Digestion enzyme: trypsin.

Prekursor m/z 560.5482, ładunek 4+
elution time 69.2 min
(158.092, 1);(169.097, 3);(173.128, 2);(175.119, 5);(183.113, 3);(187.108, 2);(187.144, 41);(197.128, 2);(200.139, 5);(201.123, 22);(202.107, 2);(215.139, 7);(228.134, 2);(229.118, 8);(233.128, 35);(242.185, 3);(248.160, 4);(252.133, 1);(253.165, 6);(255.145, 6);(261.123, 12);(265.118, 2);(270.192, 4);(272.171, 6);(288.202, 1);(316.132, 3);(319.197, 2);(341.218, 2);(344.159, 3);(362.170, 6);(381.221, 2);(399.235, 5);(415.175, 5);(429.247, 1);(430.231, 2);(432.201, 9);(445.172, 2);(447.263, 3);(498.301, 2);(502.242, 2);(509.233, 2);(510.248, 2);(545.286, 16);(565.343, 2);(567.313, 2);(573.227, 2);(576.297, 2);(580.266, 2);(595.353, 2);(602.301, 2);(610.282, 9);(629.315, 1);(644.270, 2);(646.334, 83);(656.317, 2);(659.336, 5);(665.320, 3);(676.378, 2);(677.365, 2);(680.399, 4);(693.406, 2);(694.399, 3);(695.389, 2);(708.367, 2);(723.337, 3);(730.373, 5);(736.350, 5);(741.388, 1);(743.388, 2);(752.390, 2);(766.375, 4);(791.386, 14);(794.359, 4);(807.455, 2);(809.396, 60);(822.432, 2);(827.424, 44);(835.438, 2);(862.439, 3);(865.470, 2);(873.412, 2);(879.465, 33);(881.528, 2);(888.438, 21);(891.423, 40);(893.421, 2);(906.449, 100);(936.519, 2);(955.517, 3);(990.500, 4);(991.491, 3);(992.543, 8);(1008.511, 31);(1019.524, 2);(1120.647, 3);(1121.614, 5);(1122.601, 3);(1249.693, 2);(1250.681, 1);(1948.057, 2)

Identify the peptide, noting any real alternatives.
VELRPPTQADLKPAM[Oxidation]EQATK, almost certain, 99%

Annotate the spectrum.
a2 201.12; b2 229.12; y2 248.16; y3 319.20; y6++ 362.17; y4-H2O 429.25; y4-NH3 430.23; y4 447.26; b4 498.30; b10-H2O++ 545.29; y5 576.30; b5 595.35; y6-CH4SO 659.34; y6 723.34; y7-CH4SO 730.37; y7 794.36; y8-CH4SO 827.42; y16-H2O++ 862.44; y8-H2O 873.41; b16-NH3++ 888.44; y8 891.42; y9-CH4SO 955.52; b9 992.54; y9 1019.52